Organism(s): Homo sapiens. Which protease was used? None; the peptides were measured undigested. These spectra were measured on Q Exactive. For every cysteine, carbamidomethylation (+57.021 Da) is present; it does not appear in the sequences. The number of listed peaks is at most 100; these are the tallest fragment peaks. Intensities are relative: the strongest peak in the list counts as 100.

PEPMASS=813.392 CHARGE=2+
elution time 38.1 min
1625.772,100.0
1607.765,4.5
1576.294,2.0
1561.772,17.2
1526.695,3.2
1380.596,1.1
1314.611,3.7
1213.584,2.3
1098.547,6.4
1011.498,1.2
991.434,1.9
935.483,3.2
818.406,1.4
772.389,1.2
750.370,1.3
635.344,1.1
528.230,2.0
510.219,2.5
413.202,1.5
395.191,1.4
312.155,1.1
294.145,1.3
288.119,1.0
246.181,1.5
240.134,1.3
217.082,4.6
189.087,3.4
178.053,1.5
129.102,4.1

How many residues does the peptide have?
Its length is 14 residues.

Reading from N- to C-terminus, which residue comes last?
V (valine).

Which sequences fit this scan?
  [-17.0265]-QTVTDYGKDLM[+15.9949]EKV (high)

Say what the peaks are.
246.181 -> y2, 635.344 -> y5, 750.370 -> y6, 935.483 -> y8, 1098.547 -> y9, 1213.584 -> y10, 1314.611 -> y11, 312.155 -> b3, 413.202 -> b4, 528.230 -> b5, 991.434 -> b9, 1380.596 -> b12, 294.145 -> b3-H2O, 395.191 -> b4-H2O, 510.219 -> b5-H2O, 1625.772 -> prec

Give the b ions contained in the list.
b3, b4, b5, b9 and b12.

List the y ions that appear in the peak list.
y2, y5, y6, y8, y9, y10 and y11.

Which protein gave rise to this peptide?
Apolipoprotein A-II (APOA2, P02652), residues 39 to 52.

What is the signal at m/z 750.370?
m/z 750.370, ion y6, the last 6 residues (DLMEKV), charge 1+.